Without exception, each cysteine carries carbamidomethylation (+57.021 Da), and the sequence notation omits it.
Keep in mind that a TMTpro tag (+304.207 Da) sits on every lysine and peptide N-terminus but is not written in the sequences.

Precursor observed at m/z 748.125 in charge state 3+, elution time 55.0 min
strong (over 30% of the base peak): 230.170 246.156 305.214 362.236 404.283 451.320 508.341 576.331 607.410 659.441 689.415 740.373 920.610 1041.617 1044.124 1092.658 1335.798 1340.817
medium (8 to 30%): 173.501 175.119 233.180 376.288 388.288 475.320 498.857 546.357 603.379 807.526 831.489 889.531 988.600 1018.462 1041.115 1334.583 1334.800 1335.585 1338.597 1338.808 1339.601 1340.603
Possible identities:
- GLAGVENVSDLKK 99%
Monoisotopic mass: 2241.3514 Da
Intensity explained: 20%
Bond coverage: 7 of 12
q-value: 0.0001
Protein match: Glycogen phosphorylase, muscle form (Pygm, P09812)
Species: Rattus norvegicus
Observed mass: 2241.353 Da
Peaks accounted for: 451.320 is y1 | 305.214 is cleaved tag | 362.236 is b1 | 498.857 is y3++ | 603.379 is b4 | 546.357 is b3 | 475.320 is b2 | 831.489 is b6

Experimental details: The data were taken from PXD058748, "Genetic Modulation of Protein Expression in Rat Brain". This one is from Rattus norvegicus. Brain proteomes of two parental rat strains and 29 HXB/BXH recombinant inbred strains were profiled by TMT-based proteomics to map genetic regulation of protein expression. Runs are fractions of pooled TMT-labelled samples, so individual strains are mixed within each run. Sample conditions: material: whole brain. Proteins were cut into peptides with trypsin. The peptide ions were fragmented by HCD; the mass spectrometer was Orbitrap Fusion.